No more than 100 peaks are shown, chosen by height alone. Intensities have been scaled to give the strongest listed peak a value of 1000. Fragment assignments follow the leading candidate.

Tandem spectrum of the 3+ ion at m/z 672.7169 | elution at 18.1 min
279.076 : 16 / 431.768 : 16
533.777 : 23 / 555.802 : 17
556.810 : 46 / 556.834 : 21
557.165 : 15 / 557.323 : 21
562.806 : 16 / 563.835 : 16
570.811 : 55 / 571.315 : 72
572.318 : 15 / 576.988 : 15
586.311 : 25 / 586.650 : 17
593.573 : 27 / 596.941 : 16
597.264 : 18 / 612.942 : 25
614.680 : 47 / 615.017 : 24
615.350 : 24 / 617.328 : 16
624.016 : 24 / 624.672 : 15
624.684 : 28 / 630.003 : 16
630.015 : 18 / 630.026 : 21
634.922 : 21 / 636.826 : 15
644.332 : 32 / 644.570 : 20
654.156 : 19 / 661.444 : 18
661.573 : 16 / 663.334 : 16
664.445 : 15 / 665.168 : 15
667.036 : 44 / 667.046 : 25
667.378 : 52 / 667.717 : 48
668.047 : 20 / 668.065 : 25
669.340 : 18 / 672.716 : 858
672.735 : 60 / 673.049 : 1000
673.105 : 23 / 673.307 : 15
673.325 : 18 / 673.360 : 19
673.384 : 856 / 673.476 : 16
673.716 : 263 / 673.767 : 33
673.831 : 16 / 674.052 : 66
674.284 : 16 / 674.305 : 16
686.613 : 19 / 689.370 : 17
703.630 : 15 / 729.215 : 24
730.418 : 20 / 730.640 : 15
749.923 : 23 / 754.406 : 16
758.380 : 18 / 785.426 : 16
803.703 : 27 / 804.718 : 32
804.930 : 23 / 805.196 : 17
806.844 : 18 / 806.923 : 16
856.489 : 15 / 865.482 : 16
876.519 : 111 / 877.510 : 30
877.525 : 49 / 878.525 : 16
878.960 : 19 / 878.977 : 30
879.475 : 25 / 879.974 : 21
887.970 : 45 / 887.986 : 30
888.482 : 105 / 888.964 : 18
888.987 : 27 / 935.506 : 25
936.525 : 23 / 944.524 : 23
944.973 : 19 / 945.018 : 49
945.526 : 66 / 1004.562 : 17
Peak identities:
664.445,y5
876.519,y7 +PD
563.835,y9²⁺ +LH
887.986,y15²⁺
944.524,y16²⁺ +L
630.015,y16³⁺
570.811,b10²⁺
878.977,b15²⁺
935.506,b16²⁺ +L
667.036,p-NH3³⁺
672.716,p³⁺
571.315,b10²⁺ M+1
673.049,p³⁺ M+1
877.525,y7 M+1
878.525,y7 M+2
879.475,b15²⁺ M+1
879.974,b15²⁺ M+2
945.018,y16²⁺ M+1
945.526,y16²⁺ M+2
Potential peptides:
- KLGGKNYELHPDKYILK - probable, 90%
Error: +4.2 ppm; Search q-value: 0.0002; Residues whose order the peaks leave open: G3-E8, L9-H10, P11-D12, K13-I15

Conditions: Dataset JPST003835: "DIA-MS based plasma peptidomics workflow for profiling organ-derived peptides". Species of origin: Mus musculus. Sample details: material: liver; extract: endogenous peptide extract. Sample preparation did not include digestion with a protease. Source instrument: timsTOF HT.